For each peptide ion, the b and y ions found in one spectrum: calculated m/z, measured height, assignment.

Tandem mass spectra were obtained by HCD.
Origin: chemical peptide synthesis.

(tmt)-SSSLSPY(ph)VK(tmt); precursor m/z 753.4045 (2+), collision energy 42
317.202, 320 b1
376.276, 999 y1
404.234, 290 b2
408.217, 70 y4(2+)
475.344, 200 y2
491.266, 639 b3
604.350, 509 b4
691.382, 599 b5
815.427, 430 y4
902.459, 160 y5

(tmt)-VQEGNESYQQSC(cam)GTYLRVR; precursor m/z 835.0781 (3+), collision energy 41
175.119, 999 y1
272.190, 36 y4(2+)
274.187, 345 y2
329.239, 872 b1
430.288, 109 y3
432.756, 91 y7(2+)
457.297, 981 b2
543.373, 54 y4
556.287, 91 y9(2+)
586.340, 763 b3
643.361, 599 b4
684.346, 73 y11(2+)
706.436, 91 y5
757.404, 854 b5
809.394, 218 y13(2+)
864.505, 91 y7
886.447, 836 b6
959.447, 109 y16(2+)
973.479, 799 b7
1024.536, 91 y8
1087.998, 54 y18(2+)
1111.568, 109 y9
1136.542, 127 b8
1264.601, 54 b9

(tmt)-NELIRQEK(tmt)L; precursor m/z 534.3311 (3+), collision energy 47
132.102, 20 y1
344.213, 320 b1
428.266, 60 b5(2+)
451.785, 40 y5(2+)
473.256, 999 b2
489.360, 180 y2
492.295, 20 b6(2+)
508.327, 40 y6(2+)
556.817, 40 b7(2+)
564.869, 40 y7(2+)
586.340, 549 b3
618.402, 100 y3
629.390, 10 y8(2+)
699.424, 140 b4
746.461, 100 y4
855.525, 20 b5
1112.626, 10 b7

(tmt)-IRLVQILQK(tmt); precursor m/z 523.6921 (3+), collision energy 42
250.181, 400 b2(2+)
252.671, 20 y2(2+)
306.723, 80 b3(2+)
309.213, 30 y3(2+)
343.254, 110 b1
356.258, 150 b4(2+)
376.276, 829 y1
420.287, 999 b5(2+)
476.829, 350 b6(2+)
499.355, 70 b2
504.334, 939 y2
533.371, 220 b7(2+)
597.400, 110 b8(2+)
612.439, 30 b3
613.911, 30 y8(2+)
617.418, 649 y3
711.508, 120 b4
730.502, 170 y4
839.566, 230 b5
858.561, 60 y5
952.651, 100 b6
957.629, 20 y6
1065.735, 70 b7
1070.714, 20 y7
1193.793, 30 b8

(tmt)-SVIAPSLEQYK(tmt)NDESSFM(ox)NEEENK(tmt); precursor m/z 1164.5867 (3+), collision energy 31
317.202, 258 b1
376.276, 258 y1
416.271, 482 b2
490.319, 241 y2
529.355, 637 b3
600.392, 999 b4
619.361, 190 y3
748.404, 207 y4
784.477, 69 b6
837.995, 258 b11(2+)
877.446, 69 y5
895.017, 172 b12(2+)
897.561, 52 b7
952.530, 844 b13(2+)
991.489, 121 y6
1017.051, 310 b14(2+)
1026.603, 155 b8
1060.567, 155 b15(2+)
1088.017, 52 y14(2+)
1104.083, 121 b16(2+)
1169.549, 69 y15(2+)
1177.618, 103 b17(2+)
1233.578, 121 y16(2+)
1251.135, 69 b18(2+)
1285.593, 34 y8
1298.100, 34 y17(2+)
1317.725, 69 b10
1354.642, 34 y18(2+)
1372.678, 103 b20(2+)
1446.684, 293 y20(2+)
1459.657, 69 y10
1482.203, 121 y21(2+)
1501.721, 52 b22(2+)
1538.745, 86 y22(2+)
1558.742, 34 b23(2+)
1588.279, 34 y23(2+)
1588.700, 155 y11

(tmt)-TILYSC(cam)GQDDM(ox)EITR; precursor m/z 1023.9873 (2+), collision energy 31
175.119, 250 y1
331.218, 500 b1
389.251, 187 y3
444.302, 624 b2
557.386, 999 b3
665.329, 375 y5
720.449, 687 b4
780.356, 312 y6
807.481, 312 b5
967.512, 187 b6
1080.463, 62 y9
1152.592, 62 b8
1267.619, 250 b9
1327.525, 312 y11
1382.646, 562 b10
1490.589, 250 y12
1603.673, 187 y13

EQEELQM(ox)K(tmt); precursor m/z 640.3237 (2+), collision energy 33
258.108, 395 b2
376.276, 999 y1
382.731, 105 y4(2+)
387.151, 197 b3
516.194, 151 b4
523.311, 976 y2
651.370, 953 y3
764.454, 267 y4
1022.539, 116 y6

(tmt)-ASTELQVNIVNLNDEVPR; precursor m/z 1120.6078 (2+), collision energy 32
175.119, 100 y1
272.172, 569 y2
301.207, 410 b1
371.240, 390 y3
388.239, 250 b2
489.287, 250 b3
500.283, 999 y4
615.310, 100 y5
618.330, 899 b4
729.353, 170 y6
731.414, 619 b5
842.437, 180 y7
859.472, 839 b6
956.480, 360 y8
958.541, 539 b7
1055.548, 380 y9
1072.584, 380 b8
1168.632, 150 y10
1185.668, 320 b9
1282.675, 430 y11
1284.736, 270 b10
1381.743, 290 y12
1398.779, 50 b11
1509.802, 160 y13
1511.863, 50 b12
1622.886, 120 y14

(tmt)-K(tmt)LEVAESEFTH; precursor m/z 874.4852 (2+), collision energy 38
156.077, 999 y1
257.124, 300 y2
404.193, 60 y3
500.334, 170 b5(2+)
564.855, 280 b6(2+)
587.428, 220 b1
608.371, 280 b7(2+)
620.267, 30 y5
672.892, 300 b8(2+)
700.512, 70 b2
746.427, 50 b9(2+)
829.555, 240 b3
928.623, 140 b4
999.660, 90 b5
1128.703, 120 b6
1215.735, 70 b7
1344.777, 110 b8
1491.846, 40 b9

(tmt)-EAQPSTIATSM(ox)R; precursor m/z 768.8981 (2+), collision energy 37
175.119, 260 y1
359.213, 629 b1
409.186, 10 y3
430.250, 579 b2
558.308, 999 b3
581.271, 20 y5
655.361, 20 b4
742.393, 80 b5
843.441, 210 b6
956.525, 120 b7
979.488, 40 y9
1027.562, 110 b8
1107.546, 10 y10
1128.610, 40 b9
1178.583, 10 y11
1215.642, 20 b10